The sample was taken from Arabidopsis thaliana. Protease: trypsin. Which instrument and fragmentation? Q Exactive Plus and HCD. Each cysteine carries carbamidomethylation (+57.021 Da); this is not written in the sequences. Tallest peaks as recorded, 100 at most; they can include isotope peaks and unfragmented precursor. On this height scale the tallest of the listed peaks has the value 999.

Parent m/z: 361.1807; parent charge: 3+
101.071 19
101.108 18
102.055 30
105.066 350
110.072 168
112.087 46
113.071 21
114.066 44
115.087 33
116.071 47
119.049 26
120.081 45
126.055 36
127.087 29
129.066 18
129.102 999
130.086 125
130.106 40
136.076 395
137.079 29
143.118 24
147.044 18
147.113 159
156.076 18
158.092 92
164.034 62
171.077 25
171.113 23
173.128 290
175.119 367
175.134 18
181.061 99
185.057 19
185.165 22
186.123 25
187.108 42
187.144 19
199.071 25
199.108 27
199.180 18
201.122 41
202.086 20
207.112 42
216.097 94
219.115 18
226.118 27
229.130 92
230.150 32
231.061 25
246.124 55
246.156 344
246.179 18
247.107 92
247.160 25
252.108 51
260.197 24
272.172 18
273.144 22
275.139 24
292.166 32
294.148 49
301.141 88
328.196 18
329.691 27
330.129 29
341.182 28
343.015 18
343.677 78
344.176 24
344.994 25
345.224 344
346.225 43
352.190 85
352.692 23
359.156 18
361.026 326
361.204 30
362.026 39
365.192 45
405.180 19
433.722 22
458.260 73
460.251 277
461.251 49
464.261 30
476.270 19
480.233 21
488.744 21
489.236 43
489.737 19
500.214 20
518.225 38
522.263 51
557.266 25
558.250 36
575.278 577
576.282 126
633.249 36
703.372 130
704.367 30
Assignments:
  575.278 y5
  136.076 Y immonium
  175.119 y1
  246.156 y2
  345.224 y3
  460.251 y4
  703.372 y6
  576.282 y5 iso1
  216.097 b2
  158.092 y1-NH3
  229.130 y2-NH3
  352.190 y6^2+
  343.677 y6-NH3^2+
  461.251 y4 iso1
  112.087 R-NH3 immonium
  346.225 y3 iso1
  558.250 y5-NH3
  292.166 internal YK
  330.129 internal DDV
  137.079 Y immonium iso1
  231.061 internal DD
  199.071 b2-NH3
  557.266 y5-H2O
  247.160 y2 iso1
  143.118 internal VA-CO
  344.176 y6-NH3^2+ iso1
  171.113 internal VA
  352.692 y6^2+ iso1
  433.722 y7^2+
  488.744 y8-H2O^2+
  101.071 Q immonium
  101.108 K immonium
  359.156 internal KDD
  328.196 y3-NH3
Proposed sequence: SQYKDDVAR 0.99
Chemical formula: C45H72N14O17
Precursor mass error: +0.3 ppm
Cleavages seen: 7 of 8
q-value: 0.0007
Taxon: Arabidopsis thaliana
Precursor neutral mass: 1080.520 Da